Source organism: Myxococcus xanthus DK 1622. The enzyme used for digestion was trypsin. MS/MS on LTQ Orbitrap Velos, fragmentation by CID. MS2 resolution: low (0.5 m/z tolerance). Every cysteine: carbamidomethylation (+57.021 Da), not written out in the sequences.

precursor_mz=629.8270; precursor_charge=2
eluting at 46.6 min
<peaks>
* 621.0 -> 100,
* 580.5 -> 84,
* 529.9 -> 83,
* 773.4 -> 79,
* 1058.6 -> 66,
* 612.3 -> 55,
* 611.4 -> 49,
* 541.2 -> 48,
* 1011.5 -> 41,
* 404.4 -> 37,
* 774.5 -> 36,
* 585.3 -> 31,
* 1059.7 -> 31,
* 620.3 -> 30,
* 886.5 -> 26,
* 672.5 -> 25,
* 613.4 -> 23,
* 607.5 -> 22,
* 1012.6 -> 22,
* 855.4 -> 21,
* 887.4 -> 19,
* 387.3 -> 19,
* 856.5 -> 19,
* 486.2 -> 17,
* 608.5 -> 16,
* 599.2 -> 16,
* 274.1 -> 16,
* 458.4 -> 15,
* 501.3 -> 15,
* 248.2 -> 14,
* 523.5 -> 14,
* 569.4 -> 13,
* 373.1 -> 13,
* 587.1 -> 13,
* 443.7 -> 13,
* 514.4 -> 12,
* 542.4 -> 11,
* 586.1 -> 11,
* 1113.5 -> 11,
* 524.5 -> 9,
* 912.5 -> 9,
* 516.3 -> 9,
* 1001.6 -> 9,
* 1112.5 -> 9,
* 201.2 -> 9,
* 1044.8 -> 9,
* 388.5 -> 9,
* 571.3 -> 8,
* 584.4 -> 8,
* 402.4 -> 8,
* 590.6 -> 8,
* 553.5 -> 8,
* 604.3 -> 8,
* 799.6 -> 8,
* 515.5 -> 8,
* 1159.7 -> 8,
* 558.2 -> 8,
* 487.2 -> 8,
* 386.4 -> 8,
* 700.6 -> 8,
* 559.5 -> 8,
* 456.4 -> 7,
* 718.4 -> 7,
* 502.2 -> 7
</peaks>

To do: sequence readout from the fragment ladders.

The uncharged mass of the precursor at m/z 629.8270 (2+) is 1257.639 Da.

With water plus a proton (19.018) as the starting point, the y ladder from the C-terminus reads:
y2 248.2: +229.2 = a gap (could be D + N, or K/Q + T, in either order)
y? 404.4: +156.2 = a gap (could be R, or G + V, in either order)
y? 541.2: +136.8 = H
y? 773.4: +232.2 = a gap (could be M + T, in either order)
y? 886.5: +113.1 = L/I
y? 1001.6: +115.1 = D
y? 1058.6: +57.0 = G
y? 1159.7: +101.1 = T
MH+ minus the last y ion: 98.9 = V

Reading from the N-terminal end, the b series starts at a proton (1.007):
b2 201.2: +200.2 = a gap (could be A + E, or L/I + S, or T + V, in either order)
b4 373.1: +171.9 = a gap (could be A + T, or D + G, in either order)
b5 486.2: +113.1 = L/I
b7 718.4: +232.2 = a gap (could be M + T, in either order)
b8 855.4: +137.0 = H
b9 912.5: +57.1 = G
b10 1011.5: +99.0 = V
b11 1112.5: +101.0 = T
How far from the last b ion to MH+ minus water? 128.1 = K/Q

Sequence with mass gaps: VTGDL<gap 232.2>HGVT(K/Q). L stands for leucine or isoleucine, which have the same mass.

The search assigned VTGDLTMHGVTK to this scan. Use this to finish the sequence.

Gap 232.2 -> TM (232.088)
Total: 1257.639 Da calculated, 1257.639 Da from the precursor.

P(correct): 99%
Matched peaks:
m/z 201.2: b2
m/z 248.2: y2
m/z 373.1: b4
m/z 386.4: y4-H2O
m/z 387.3: y7^2 or y4-NH3
m/z 404.4: y4
m/z 443.7: y8^2
m/z 486.2: b5
m/z 501.3: y9^2
m/z 529.9: y10^2
m/z 541.2: y5
m/z 542.4: y5 isotope
m/z 559.5: a6
m/z 569.4: b6-H2O
m/z 580.5: y11^2
m/z 621.0: p-H2O^2
m/z 718.4: b7
m/z 773.4: y7
m/z 774.5: y7 isotope
m/z 855.4: b8
m/z 886.5: y8
m/z 912.5: b9
m/z 1001.6: y9
m/z 1011.5: b10
m/z 1012.6: b10 isotope
m/z 1058.6: y10
m/z 1059.7: y10 isotope
m/z 1112.5: b11
m/z 1159.7: y11